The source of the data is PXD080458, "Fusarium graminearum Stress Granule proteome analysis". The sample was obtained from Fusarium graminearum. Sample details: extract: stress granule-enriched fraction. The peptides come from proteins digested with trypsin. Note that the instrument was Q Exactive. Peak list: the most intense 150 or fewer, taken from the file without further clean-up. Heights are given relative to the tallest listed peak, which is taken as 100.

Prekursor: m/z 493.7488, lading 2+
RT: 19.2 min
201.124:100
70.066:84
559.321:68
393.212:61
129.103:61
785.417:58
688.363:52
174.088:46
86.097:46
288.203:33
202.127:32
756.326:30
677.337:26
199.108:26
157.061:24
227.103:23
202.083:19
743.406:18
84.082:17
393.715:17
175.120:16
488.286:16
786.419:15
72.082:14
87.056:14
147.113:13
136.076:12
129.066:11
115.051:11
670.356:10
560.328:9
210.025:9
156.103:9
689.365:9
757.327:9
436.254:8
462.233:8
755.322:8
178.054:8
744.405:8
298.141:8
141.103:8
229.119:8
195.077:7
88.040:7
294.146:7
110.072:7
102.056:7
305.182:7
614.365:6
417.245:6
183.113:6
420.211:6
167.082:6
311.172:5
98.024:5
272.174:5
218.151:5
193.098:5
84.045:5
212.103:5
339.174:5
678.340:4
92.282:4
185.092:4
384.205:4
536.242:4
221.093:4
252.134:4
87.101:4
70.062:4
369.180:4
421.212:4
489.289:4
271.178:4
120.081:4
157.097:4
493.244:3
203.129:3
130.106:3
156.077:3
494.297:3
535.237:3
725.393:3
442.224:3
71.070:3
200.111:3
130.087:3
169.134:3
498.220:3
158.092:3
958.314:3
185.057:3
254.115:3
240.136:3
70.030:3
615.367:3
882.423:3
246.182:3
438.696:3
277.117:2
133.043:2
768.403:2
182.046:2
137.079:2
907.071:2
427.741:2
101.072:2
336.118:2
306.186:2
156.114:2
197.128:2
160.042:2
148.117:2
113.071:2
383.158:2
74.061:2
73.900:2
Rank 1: NSPEAAELR - very high
Precursor error: +0.2 ppm
Intensity explained: 51%
Bonds covered: 7 of 8
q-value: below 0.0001
Source protein: Tafazzin family protein (FUG_LOCUS541843, A0A2H3HE20)
Location: 301-309
Organism: Gibberella zeae
Order not fixed by the main ion series: N1-S2
Peak labels: y1 175.120, y2 288.203, y3 417.245, y4 488.286, y5 559.321, y6 688.363, y7 785.417, y7^2 393.212, b2 202.083, y1-NH3 158.092, y2-NH3 271.178, y6-H2O 670.356, y7-H2O^2 384.205, b2-NH3 185.057, a1 87.056, a2 174.088, int SP-CO 157.097, int SP-H2O 167.082, int SP 185.092, int PE-CO 199.108, int PE 227.103, int PEA 298.141, int PEAA 369.180, int PEAAE 498.220, immonium P 70.066, immonium E-H2O 84.045, immonium L/I 86.097, immonium E 102.056, immonium P+i 71.070, immonium L/I+i 87.101, int PE-CO+i 200.111, y7^2+i 393.715, y4+i 489.289, y5+i 560.328, y6+i 689.365, y7+i 786.419
Further peaks fit a co-eluting peptide: DIGYDDSAK, charge 2, m/z 492.22; its peaks: y1 147.113, y2 218.151, b2 229.119, y3 305.182, y4 420.211, y5 535.237, y7 755.322